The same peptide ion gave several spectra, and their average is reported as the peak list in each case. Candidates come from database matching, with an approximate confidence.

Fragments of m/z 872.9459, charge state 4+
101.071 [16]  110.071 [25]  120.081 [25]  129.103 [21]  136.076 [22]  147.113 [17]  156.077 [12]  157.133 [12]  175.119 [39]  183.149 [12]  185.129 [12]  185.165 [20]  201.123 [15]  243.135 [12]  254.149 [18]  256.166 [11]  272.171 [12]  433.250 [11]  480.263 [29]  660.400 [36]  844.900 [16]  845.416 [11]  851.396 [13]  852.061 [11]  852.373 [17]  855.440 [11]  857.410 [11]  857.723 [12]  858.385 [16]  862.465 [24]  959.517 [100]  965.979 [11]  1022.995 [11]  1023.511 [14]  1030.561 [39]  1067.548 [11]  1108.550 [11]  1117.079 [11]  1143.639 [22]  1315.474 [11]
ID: KASQNTLN[Deamidated]AYGPM[Oxidation]LPELLGGSADLAPSN[Deamidated]LTIWK (confidence 0.30); else KASQN[Deamidated]TLNAYGPM[Oxidation]LPELLGGSADLAPSN[Deamidated]LTIWK (confidence 0.30); else another sequence or form (confidence 0.40)
Annotated peaks under the best match: y8 959.517, y9 1030.561, y5 660.400, y8 2+ 480.263, y7 862.465, imm Y 136.076, y10 1143.639, y1-H2O 129.103, y1 147.113, imm Q 101.071, int. EL 243.135, int. LA 185.129, int. LA-CO 157.133

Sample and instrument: This sample is of Escherichia coli origin. The data were collected using HCD fragmentation.